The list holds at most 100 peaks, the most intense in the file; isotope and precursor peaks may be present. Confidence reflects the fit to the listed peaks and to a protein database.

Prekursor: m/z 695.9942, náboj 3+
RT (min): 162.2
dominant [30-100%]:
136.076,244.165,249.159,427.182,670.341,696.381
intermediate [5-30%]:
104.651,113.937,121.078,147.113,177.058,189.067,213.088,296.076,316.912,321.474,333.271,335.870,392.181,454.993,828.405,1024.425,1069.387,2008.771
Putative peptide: IYDFDVYNDLGTPDVDPK
Probability: 0.90
Could also be: none
Modifications: none
Formula: C95H136N20O33
Theoretical neutral mass: 2084.9579 Da
Bonds covered: 5 of 17
Protein match: Lipoxygenase (LOC112292633, A9U1H4)
Species: Physcomitrium patens
Order not shown by the fragments: I1-D3, F4-L10, G11-T12, P13-D16
Peak labels:
imm(Y): 136.08
y1: 147.11
PD internal: 213.09
y2: 244.17
a2: 249.16
b3: 392.18
PDVD internal: 427.18
y6: 670.34
y8: 828.41

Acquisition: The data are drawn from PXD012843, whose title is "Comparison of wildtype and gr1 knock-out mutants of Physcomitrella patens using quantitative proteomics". Sample from Physcomitrium patens. The sample: material: protonema; treatment: low light; mixed genotypes: wild type background (plastid roGFP2 sensor line) and gr1 knockout. Digestion protease: trypsin. How were the spectra acquired? On Q Exactive, using HCD.